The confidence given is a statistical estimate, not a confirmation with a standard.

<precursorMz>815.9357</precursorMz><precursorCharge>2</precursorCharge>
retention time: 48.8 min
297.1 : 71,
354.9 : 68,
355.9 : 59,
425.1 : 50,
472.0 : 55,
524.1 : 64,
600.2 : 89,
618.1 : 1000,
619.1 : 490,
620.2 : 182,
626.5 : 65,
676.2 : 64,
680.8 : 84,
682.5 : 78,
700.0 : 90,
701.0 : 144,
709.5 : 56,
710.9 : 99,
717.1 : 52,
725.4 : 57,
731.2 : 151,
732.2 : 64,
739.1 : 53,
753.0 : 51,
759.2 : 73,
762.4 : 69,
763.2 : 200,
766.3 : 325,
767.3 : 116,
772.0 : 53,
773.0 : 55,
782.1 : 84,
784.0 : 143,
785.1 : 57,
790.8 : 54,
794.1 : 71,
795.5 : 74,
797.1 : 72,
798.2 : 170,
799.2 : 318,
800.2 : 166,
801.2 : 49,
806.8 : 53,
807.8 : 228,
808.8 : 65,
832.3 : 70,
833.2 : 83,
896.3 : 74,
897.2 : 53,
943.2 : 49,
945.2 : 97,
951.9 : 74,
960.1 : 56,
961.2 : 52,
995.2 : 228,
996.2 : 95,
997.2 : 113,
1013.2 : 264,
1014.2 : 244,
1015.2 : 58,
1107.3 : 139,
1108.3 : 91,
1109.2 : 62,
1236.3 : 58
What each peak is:
618.1,y5
731.2,y6 +I
832.3,y7 +T
1107.3,y9 +FQ
766.3,y13^2
524.1,b5
799.2,b7 +FQ
1013.2,b9 +TI
600.2,y5-H2O
943.2,y8-NH3
782.1,b7-NH3
806.8,precursor-H2O^2
807.8,precursor-NH3^2
619.1,y5 13C
732.2,y6 13C
800.2,b7 13C
1108.3,y9 13C
Candidate peptides:
- VPAQQFQTIPTC(cam)IK (99%)
Explained intensity: 47%
Cleavages seen: 5 of 13
Neutral mass: 1629.857 Da

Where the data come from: Proteolytic enzyme: trypsin. Fragmentation type: CID. Fragment tolerance: 0.5 m/z.